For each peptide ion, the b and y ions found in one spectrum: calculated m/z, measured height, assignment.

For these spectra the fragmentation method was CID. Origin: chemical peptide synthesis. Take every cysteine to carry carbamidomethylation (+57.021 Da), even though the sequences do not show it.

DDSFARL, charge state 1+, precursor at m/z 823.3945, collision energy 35
506.309[1%] "y4+"
536.199[2%] "b5+"
593.341[100%] "y5+"
692.300[11%] "b6+"
708.367[54%] "y6+"

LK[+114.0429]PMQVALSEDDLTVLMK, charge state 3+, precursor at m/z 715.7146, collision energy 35
227.145[4%] "b3++"
245.657[3%] "y4++"
278.153[14%] "y2+"
292.665[3%] "b4++"
296.180[5%] "y5++"
352.722[4%] "y6++"
356.229[22%] "b2+"
356.694[14%] "b5++"
391.237[37%] "y3+"
406.228[12%] "b6++"
410.236[3%] "y7++"
441.747[29%] "b7++"
453.282[8%] "b3+"
467.749[13%] "y8++"
490.306[36%] "y4+"
498.289[31%] "b8++"
532.271[18%] "y9++"
541.805[23%] "b9++"
575.787[10%] "y10++"
584.322[28%] "b4+"
591.353[35%] "y5+"
606.326[22%] "b10++"
632.329[29%] "y11++"
663.840[39%] "b11++"
667.847[16%] "y12++"
704.438[67%] "y6+"
721.353[3%] "b12++"
777.895[25%] "b13++"
781.411[5%] "y14++"
811.449[15%] "b6+"
819.464[34%] "y7+"
828.419[52%] "b14++"
846.931[13%] "y15++"
877.953[34%] "b15++"
882.487[32%] "b7+"
895.457[14%] "y16++"
934.491[100%] "y8+"
995.571[13%] "b8+"
1000.016[46%] "b17++"
1016.526[18%] "y17++"
1063.534[24%] "y9+"
1082.603[5%] "b9+"
1150.566[35%] "y10+"
1211.645[7%] "b10+"
1263.650[9%] "y11+"
1334.687[1%] "y12+"

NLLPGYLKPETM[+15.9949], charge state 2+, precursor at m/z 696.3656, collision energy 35
228.134[4%] "b2+"
341.218[29%] "b3+"
493.196[5%] "y4+"
526.260[26%] "y9++"
582.802[18%] "y10++"
621.291[5%] "y5+"
658.356[3%] "b6+"
734.375[5%] "y6+"
771.440[3%] "b7+"
897.439[1%] "y7+"
899.535[3%] "b8+"
954.460[1%] "y8+"
1051.513[100%] "y9+"
1164.597[2%] "y10+"

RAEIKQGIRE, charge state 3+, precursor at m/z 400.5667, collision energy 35
148.060[4%] "y1+"
179.098[2%] "b3++"
209.126[1%] "y3++"
228.146[6%] "b2+"
299.687[5%] "b5++"
301.666[13%] "y5++"
304.162[8%] "y2+"
357.188[100%] "b3+"
363.716[15%] "b6++"
365.714[14%] "y6++"
392.227[11%] "b7++"
417.246[4%] "y3+"
422.256[52%] "y7++"
470.272[58%] "b4+"
474.267[62%] "y4+"
486.777[5%] "y8++"
522.296[2%] "y9++"
526.820[5%] "b9++"
598.367[50%] "b5+"
602.326[61%] "y5+"
730.421[2%] "y6+"

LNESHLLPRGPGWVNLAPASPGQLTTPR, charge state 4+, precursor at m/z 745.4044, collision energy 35
272.172[2%] "y2+"
373.219[4%] "y3+"
435.246[12%] "y8++"
474.267[5%] "y4+"
478.762[4%] "y9++"
557.630[9%] "b15+++"
562.807[29%] "y11++"
581.268[2%] "b5+"
587.351[3%] "y5+"
595.325[17%] "b16+++"
598.325[1%] "y12++"
619.004[19%] "b17+++"
651.355[4%] "b18+++"
675.034[5%] "b19+++"
704.045[16%] "b20+++"
715.410[2%] "y6+"
729.386[1%] "b13++"
736.396[7%] "b21+++"
772.431[3%] "y7+"
778.920[3%] "b14++"
798.089[2%] "b23+++"
835.942[30%] "b15++"
869.484[35%] "y8+"
892.484[15%] "b16++"
903.149[4%] "b26+++"
928.002[100%] "b17++"
956.516[4%] "y9+"
1012.047[8%] "b19++"
1055.563[18%] "b20++"
1124.606[14%] "y11+"

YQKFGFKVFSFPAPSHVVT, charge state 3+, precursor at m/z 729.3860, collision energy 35
292.129[6%] "b2+"
404.222[3%] "y8++"
477.756[2%] "y9++"
499.777[2%] "b8++"
521.272[1%] "y10++"
567.293[3%] "b4+"
573.311[5%] "b9++"
616.827[3%] "b10++"
624.314[25%] "b5+"
639.346[6%] "y6+"
644.340[1%] "y12++"
690.361[100%] "b11++"
708.388[5%] "y13++"
710.383[3%] "y7+"
771.382[3%] "b6+"
774.406[8%] "b13++"
807.436[26%] "y8+"
810.433[4%] "y15++"
866.448[5%] "b15++"
883.967[11%] "y16++"
899.477[2%] "b7+"
934.978[14%] "b16++"
948.014[16%] "y17++"
954.504[3%] "y9+"
984.512[18%] "b17++"
998.546[1%] "b8+"
1034.046[5%] "b18++"
1041.536[3%] "y10+"
1188.605[1%] "y11+"
1232.646[1%] "b10+"
1379.715[3%] "b11+"

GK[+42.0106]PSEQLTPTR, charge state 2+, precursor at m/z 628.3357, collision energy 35
228.134[16%] "b2+"
294.179[2%] "y5++"
325.187[1%] "b3+"
373.219[28%] "y3+"
412.219[2%] "b4+"
422.730[2%] "y7++"
442.230[3%] "b8++"
474.267[64%] "y4+"
490.756[5%] "b9++"
514.772[100%] "y9++"
541.262[4%] "b5+"
587.351[7%] "y5+"
599.825[4%] "y10++"
669.320[5%] "b6+"
715.410[6%] "y6+"
782.404[31%] "b7+"
844.452[3%] "y7+"
883.452[18%] "b8+"
931.484[2%] "y8+"
1028.537[82%] "y9+"
1081.552[7%] "b10+"

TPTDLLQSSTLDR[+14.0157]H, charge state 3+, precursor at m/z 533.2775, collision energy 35
156.077[2%] "y1+"
163.600[2%] "y2++"
199.108[13%] "b2+"
277.656[3%] "y4++"
300.155[1%] "b3+"
326.194[5%] "y2+"
328.180[6%] "y5++"
371.696[7%] "y6++"
415.182[13%] "b4+"
441.220[19%] "y3+"
479.241[6%] "y8++"
554.305[19%] "y4+"
592.325[19%] "y10++"
641.350[9%] "b6+"
649.839[24%] "y11++"
655.352[17%] "y5+"
700.362[100%] "y12++"
721.878[15%] "b13++"
742.384[8%] "y6+"
748.889[17%] "y13++"
769.409[6%] "b7+"
829.416[14%] "y7+"
856.441[2%] "b8+"
957.475[2%] "y8+"
1272.632[2%] "b12+"

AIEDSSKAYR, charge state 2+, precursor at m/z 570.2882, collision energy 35
175.119[3%] "y1+"
185.128[10%] "b2+"
314.171[6%] "b3+"
338.182[11%] "y2+"
356.193[13%] "y6++"
409.219[23%] "y3+"
413.706[25%] "y7++"
429.198[5%] "b4+"
478.228[100%] "y8++"
516.230[5%] "b5+"
534.770[17%] "y9++"
537.314[15%] "y4+"
603.262[2%] "b6+"
624.346[19%] "y5+"
711.378[38%] "y6+"
731.357[2%] "b7+"
802.394[5%] "b8+"
826.405[41%] "y7+"
955.448[70%] "y8+"
965.457[7%] "b9+"

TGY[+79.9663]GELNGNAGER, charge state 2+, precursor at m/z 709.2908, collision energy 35
304.162[4%] "y2+"
361.183[33%] "y3+"
402.106[30%] "b3+"
415.709[1%] "y8++"
432.220[32%] "y4+"
459.128[10%] "b4+"
546.263[17%] "y5+"
588.170[36%] "b5+"
603.284[100%] "y6+"
630.256[11%] "y11++"
658.767[9%] "y12++"
701.254[29%] "b6+"
717.327[83%] "y7+"
815.297[26%] "b7+"
830.411[81%] "y8+"
872.319[4%] "b8+"
959.454[14%] "y9+"
986.362[11%] "b9+"
1016.476[55%] "y10+"
1057.399[14%] "b10+"
1114.420[1%] "b11+"
1243.463[9%] "b12+"
1259.505[5%] "y11+"

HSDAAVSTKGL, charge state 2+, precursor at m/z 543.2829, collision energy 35
189.123[10%] "y2+"
225.098[27%] "b2+"
253.153[1%] "y5++"
291.138[2%] "b6++"
317.218[47%] "y3+"
334.654[2%] "b7++"
340.125[22%] "b3+"
373.724[6%] "y8++"
385.177[14%] "b8++"
411.162[13%] "b4+"
418.266[18%] "y4+"
431.237[56%] "y9++"
449.225[2%] "b9++"
474.753[3%] "y10++"
477.736[74%] "b10++"
482.199[48%] "b5+"
505.298[45%] "y5+"
581.268[88%] "b6+"
604.366[32%] "y6+"
668.300[28%] "b7+"
675.404[17%] "y7+"
746.441[35%] "y8+"
769.348[100%] "b8+"
861.468[59%] "y9+"
897.442[35%] "b9+"
948.500[62%] "y10+"

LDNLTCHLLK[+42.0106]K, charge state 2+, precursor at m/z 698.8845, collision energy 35
229.118[1%] "b2+"
317.218[9%] "y2+"
343.161[6%] "b3+"
430.302[7%] "y3+"
456.245[2%] "b4+"
471.266[3%] "y7++"
527.807[3%] "y8++"
543.386[6%] "y4+"
557.293[1%] "b5+"
584.829[100%] "y9++"
625.832[3%] "b10++"
642.342[9%] "y10++"
680.445[11%] "y5+"
840.476[15%] "y6+"
854.383[4%] "b7+"
941.524[30%] "y7+"
967.467[8%] "b8+"
1054.608[4%] "y8+"
1080.551[13%] "b9+"
1168.651[2%] "y9+"
1250.656[15%] "b10+"